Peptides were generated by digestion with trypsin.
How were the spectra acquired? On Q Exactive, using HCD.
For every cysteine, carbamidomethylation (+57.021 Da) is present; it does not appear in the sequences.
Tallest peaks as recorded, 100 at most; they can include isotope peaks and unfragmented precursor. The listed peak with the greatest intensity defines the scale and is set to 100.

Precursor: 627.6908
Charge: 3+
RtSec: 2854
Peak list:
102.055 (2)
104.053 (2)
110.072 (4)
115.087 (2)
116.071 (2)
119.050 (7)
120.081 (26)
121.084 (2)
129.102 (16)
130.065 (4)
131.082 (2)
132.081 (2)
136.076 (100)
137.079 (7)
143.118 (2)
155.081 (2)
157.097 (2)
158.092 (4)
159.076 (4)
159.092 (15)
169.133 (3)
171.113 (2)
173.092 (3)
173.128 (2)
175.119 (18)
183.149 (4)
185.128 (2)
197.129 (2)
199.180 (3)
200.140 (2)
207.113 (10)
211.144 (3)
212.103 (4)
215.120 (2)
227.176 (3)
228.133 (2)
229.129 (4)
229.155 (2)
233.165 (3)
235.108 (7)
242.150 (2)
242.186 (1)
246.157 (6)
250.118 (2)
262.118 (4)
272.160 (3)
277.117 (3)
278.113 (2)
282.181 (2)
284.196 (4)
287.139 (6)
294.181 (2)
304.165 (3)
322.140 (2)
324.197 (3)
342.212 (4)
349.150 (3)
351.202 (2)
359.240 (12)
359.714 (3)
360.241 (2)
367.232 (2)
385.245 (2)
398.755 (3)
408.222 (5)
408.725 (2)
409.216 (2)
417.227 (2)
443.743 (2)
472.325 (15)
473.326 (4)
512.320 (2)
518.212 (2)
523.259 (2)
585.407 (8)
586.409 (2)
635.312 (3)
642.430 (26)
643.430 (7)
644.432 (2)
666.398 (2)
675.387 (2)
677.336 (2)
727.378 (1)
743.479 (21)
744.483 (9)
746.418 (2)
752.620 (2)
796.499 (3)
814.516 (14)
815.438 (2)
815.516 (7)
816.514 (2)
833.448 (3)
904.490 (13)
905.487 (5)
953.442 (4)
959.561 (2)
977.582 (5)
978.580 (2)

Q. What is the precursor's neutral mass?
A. 1880.051 Da, calculated as (m/z − 1.00728) × 3.

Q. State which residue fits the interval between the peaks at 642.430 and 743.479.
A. Difference 101.049, in line with threonine (T) (residue mass 101.048).

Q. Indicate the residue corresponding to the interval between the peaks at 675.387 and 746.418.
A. The spacing comes out at 71.031. That corresponds to alanine (A), residue mass 71.037.

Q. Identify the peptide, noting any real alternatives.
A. VGLKNYASAYATGLLLAR (confidence 0.99)

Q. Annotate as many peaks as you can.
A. 175.12: y(1), 246.16: y(2), 359.24: y(3), 472.33: y(4), 585.41: y(5), 642.43: y(6), 743.48: y(7), 814.52: y(8), 977.58: y(9), 157.10: b(2), 512.32: b(5), 675.39: b(6), 746.42: b(7), 833.45: b(8), 417.23: b(8)++, 904.49: b(9), 158.09: y(1)-NH3, 229.13: y(2)-NH3, 342.21: y(3)-NH3, 796.50: y(8)-H2O, 398.76: y(8)-H2O++, 959.56: y(9)-H2O, 815.44: b(8)-H2O, 408.22: b(8)-H2O++, 443.74: b(9)-H2O++, 129.10: a(2), 242.19: a(3), 131.08: internal AS-CO, 143.12: internal GL-CO, 155.08: internal AT-H2O, 159.08: internal AS, 171.11: internal GL, 173.09: internal AT, 185.13: internal LA, 199.18: internal LL-CO, 207.11: internal YA-CO, 227.18: internal LL, 235.11: internal YA, 250.12: internal NY-CO, 272.16: internal TGL, 278.11: internal NY, 284.20: internal GLL, 322.14: internal YAS, 349.15: internal NYA, 385.25: internal TGLL, 136.08: Y immonium, 137.08: Y immonium M+1, 360.24: y(3) M+1, 408.73: b(8)-H2O++ M+1, 473.33: y(4) M+1, 586.41: y(5) M+1, 643.43: y(6) M+1, 644.43: y(6) M+2, 744.48: y(7) M+1, 815.52: y(8) M+1, 816.51: y(8) M+2, 905.49: b(9) M+1, 978.58: y(9) M+1

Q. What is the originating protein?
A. Large ribosomal subunit protein uL18 (A0A1I8HZ64), residues 90 to 107 (not unique: other genes encoding it, 4).